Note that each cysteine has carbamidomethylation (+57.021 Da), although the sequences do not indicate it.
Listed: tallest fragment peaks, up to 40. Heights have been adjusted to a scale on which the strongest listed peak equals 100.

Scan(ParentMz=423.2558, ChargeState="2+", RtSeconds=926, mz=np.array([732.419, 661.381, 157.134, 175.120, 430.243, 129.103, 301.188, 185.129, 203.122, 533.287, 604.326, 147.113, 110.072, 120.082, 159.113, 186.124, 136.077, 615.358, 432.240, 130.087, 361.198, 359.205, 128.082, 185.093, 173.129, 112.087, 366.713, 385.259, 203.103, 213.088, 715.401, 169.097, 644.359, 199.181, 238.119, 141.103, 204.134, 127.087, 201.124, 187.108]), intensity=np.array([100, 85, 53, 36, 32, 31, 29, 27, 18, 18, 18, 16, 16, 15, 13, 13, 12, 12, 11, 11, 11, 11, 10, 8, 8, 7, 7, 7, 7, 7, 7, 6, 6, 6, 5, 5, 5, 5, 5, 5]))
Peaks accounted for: [(732.42, "y7"), (661.38, "y6"), (157.13, "a2"), (129.10, "y1-H2O"), (301.19, "y3"), (185.13, "b2"), (147.11, "y1"), (120.08, "immonium F"), (186.12, "y2-H2O"), (432.24, "int. AGFR"), (130.09, "y1-NH3"), (361.20, "int. GFR"), (112.09, "immonium R-NH3"), (366.71, "y7 2+"), (644.36, "y6-NH3"), (204.13, "y2"), (187.11, "y2-NH3")]
Best match: IAGFRPGK (highly likely, 95%)
Theoretical neutral mass: 844.4919 Da
Share of listed intensity explained: 62%
Measured neutral mass: 844.497 Da

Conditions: Protein cleavage by trypsin. How were the spectra acquired? On Q Exactive HF-X, using HCD.